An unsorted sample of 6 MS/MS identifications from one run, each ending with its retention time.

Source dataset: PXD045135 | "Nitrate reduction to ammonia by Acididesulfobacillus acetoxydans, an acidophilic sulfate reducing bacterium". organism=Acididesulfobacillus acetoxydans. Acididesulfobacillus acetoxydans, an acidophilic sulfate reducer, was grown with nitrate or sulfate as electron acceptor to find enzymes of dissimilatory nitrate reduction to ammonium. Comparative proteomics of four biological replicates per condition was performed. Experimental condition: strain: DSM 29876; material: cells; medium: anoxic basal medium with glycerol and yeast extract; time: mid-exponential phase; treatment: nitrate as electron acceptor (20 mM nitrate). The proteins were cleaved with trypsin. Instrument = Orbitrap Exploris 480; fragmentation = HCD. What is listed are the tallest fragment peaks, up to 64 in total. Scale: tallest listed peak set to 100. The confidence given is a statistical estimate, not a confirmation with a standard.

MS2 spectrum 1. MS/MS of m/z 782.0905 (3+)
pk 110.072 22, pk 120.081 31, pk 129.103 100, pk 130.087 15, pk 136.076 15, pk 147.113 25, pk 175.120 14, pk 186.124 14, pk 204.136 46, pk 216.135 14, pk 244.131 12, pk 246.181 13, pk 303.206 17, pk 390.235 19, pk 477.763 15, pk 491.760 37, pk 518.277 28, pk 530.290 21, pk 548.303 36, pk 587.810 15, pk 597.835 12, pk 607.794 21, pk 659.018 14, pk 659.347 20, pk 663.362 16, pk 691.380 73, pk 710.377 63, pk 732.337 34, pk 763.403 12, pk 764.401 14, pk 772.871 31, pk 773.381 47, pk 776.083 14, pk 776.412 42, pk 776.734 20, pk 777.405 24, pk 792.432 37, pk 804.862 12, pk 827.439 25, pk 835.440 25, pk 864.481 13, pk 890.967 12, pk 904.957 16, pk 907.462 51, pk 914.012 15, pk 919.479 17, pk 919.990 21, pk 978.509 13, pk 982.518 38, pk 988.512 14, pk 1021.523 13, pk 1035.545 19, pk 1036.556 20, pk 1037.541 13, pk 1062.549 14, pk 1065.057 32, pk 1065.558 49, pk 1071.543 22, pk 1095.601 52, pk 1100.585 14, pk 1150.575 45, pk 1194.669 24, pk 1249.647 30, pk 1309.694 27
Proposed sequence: SKGPHGVTAFLVDKDTPGFSVGK
Chance of being right: 99%
Peak assignments: 110.072 immonium H, 120.081 immonium F, 129.103 y1-H2O, 130.087 y1-NH3, 147.113 y1, 186.124 y2-H2O, 204.136 y2, 216.135 b2, 244.131 int(DK), 303.206 y3, 390.235 y4, 491.760 b10^2, 518.277 y10^2, 548.303 b11^2, 597.835 b12^2, 663.362 b7, 691.380 y7, 710.377 y21^3, 764.401 b8, 776.083 precursor-H2O^3, 776.412 precursor-NH3^3, 792.432 y8, 827.439 b16^2, 835.440 b9, 890.967 y17^2, 907.462 y9, 919.479 y18^2, 982.518 b10, 1021.523 b20^2, 1035.545 y10, 1036.556 y20^2, 1062.549 b21-NH3^2, 1065.057 y21^2, 1065.558 y21^2 iso1, 1095.601 b11, 1150.575 y11, 1194.669 b12, 1249.647 y12, 1309.694 b13
tR = 25.5 min

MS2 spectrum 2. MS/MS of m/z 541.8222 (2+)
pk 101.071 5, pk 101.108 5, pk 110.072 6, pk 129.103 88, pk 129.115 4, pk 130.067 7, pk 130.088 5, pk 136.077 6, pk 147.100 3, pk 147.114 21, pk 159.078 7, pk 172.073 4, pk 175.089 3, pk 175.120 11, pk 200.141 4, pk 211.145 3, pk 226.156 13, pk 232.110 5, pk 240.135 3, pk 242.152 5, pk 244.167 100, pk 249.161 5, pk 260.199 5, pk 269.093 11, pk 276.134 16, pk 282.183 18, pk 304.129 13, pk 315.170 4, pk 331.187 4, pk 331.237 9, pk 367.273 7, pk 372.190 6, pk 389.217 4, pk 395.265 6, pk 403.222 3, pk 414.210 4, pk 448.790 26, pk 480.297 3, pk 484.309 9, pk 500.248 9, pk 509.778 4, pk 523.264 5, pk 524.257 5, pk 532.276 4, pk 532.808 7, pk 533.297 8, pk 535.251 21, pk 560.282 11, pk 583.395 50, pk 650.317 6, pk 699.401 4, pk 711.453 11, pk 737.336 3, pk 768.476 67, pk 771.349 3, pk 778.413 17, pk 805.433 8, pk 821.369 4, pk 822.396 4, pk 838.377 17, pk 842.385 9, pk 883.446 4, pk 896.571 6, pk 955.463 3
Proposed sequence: DAKGQPVLVR
Chance of being right: 99%
Peak assignments: 101.071 immonium Q, 101.108 immonium K, 129.115 immonium R, 159.078 a2, 175.120 y1, 315.170 b3, 372.190 b4, 448.790 y8^2, 484.309 y9^2, 500.248 b5, 583.395 y5, 711.453 y6, 768.476 y7, 896.571 y8
tR = 9.0 min

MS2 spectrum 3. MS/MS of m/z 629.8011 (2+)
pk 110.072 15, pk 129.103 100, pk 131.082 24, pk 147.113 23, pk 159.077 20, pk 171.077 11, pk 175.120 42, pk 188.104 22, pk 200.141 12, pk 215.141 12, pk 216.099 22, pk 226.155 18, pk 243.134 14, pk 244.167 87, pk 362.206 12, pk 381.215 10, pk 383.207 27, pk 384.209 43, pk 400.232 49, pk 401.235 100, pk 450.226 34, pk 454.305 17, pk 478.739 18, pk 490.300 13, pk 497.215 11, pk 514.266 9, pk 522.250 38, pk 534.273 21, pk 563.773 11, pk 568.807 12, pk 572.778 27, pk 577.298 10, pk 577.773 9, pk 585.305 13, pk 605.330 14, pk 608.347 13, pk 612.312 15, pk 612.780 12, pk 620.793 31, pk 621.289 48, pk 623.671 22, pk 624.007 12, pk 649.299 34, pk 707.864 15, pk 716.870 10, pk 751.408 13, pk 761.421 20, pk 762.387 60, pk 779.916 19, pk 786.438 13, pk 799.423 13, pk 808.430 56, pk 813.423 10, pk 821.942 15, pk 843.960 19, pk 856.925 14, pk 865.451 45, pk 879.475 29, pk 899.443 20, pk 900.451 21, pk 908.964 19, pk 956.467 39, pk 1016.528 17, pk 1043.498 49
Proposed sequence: NTSGHLDEMVR
Chance of being right: 99%
Peak assignments: 110.072 immonium H, 175.120 y1, 188.104 a2, 216.099 b2, 450.226 y7^2, 478.739 y8^2, 497.215 b5, 522.250 y9^2, 534.273 y4, 563.773 y10-H2O^2, 572.778 y10^2, 620.793 precursor-H2O^2, 621.289 precursor-NH3^2, 649.299 y5, 762.387 y6, 899.443 y7, 900.451 y7 iso1, 956.467 y8, 1043.498 y9
tR = 10.8 min

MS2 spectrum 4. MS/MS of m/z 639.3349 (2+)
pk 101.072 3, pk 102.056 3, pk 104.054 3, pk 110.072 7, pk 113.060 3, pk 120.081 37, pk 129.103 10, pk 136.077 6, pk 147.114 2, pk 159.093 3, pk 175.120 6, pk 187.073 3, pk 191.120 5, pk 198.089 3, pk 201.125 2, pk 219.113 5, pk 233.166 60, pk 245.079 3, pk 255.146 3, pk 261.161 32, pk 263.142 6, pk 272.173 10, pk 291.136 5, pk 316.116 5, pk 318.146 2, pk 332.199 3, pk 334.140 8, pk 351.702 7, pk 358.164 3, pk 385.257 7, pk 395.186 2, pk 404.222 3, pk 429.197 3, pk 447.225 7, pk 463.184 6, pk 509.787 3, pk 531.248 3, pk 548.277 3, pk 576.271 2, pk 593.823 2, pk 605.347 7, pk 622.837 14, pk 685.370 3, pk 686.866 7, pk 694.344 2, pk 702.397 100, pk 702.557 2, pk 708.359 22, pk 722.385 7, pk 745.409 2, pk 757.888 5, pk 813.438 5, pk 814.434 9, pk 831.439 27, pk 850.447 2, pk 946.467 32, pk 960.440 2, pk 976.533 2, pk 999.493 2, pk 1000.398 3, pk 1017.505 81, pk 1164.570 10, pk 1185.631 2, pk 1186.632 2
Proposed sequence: LFADEPGYLPR
Chance of being right: 99%
Peak assignments: 102.056 immonium E, 120.081 immonium F, 136.077 immonium Y, 175.120 y1, 187.073 int(AD), 191.120 int(FA-CO), 219.113 int(FA), 233.166 a2, 245.079 int(DE), 255.146 y2-NH3, 261.161 b2, 272.173 y2, 316.116 int(ADE), 318.146 int(PGY), 332.199 b3, 334.140 int(FAD), 351.702 y6^2, 385.257 y3, 447.225 b4, 463.184 int(FADE), 548.277 a5, 576.271 b5, 605.347 y5, 685.370 y6-NH3, 702.397 y6, 813.438 y7-H2O, 831.439 y7, 946.467 y8, 999.493 y9-H2O, 1017.505 y9, 1164.570 y10
tR = 26.3 min

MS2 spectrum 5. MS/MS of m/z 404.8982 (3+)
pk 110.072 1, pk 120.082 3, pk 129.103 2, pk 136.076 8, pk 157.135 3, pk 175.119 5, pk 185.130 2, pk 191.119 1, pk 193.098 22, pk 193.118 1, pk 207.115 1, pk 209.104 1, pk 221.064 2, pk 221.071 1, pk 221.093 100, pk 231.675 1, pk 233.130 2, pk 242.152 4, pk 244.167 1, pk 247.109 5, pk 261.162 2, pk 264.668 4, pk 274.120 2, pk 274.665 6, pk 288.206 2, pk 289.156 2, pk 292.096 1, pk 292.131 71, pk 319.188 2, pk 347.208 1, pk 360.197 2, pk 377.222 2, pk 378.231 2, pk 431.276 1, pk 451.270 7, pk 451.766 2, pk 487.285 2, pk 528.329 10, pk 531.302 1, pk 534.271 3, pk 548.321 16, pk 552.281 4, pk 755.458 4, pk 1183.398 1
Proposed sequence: IAHETLPYLR
Chance of being right: 99%
Peak assignments: 110.072 immonium H, 136.076 immonium Y, 157.135 a2, 175.119 y1, 185.130 b2, 274.665 y4^2, 288.206 y2, 451.270 y3, 531.302 y4-NH3, 534.271 b5-H2O, 548.321 y4, 552.281 b5
Likely also present: AGLAFGGIPAGKR (3+), giving 242.152 b3, 431.276 y4, 528.329 y5, 755.458 y8
tR = 19.7 min

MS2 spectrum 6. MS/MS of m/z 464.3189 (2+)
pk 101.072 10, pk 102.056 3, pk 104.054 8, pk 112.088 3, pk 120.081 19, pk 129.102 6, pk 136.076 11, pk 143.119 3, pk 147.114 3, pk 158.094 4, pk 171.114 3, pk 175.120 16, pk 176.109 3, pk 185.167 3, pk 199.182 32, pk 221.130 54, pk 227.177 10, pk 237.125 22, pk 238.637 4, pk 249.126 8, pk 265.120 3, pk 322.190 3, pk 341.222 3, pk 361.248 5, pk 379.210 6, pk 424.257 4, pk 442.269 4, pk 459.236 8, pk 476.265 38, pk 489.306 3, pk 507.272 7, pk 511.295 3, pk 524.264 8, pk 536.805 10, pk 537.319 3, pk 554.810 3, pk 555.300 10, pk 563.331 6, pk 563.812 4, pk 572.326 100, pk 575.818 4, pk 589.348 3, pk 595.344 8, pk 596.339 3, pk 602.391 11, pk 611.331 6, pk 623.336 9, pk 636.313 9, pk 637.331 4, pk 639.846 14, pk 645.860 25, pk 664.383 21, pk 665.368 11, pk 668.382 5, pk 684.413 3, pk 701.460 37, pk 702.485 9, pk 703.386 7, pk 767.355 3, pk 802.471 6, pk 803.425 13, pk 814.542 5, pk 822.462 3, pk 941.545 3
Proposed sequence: LIVLQTIK
Chance of being right: 99%
Peak assignments: 101.072 immonium Q, 129.102 y1-H2O, 147.114 y1, 199.182 a2, 227.177 b2, 361.248 y3, 489.306 y4, 602.391 y5, 701.460 y6, 814.542 y7
Likely also present: RFYGVMEGQFR (3+), giving 175.120 y1, 322.190 y2, 507.272 y4, 524.264 b4, 623.336 b5, 636.313 y5, 767.355 y6
tR = 24.4 min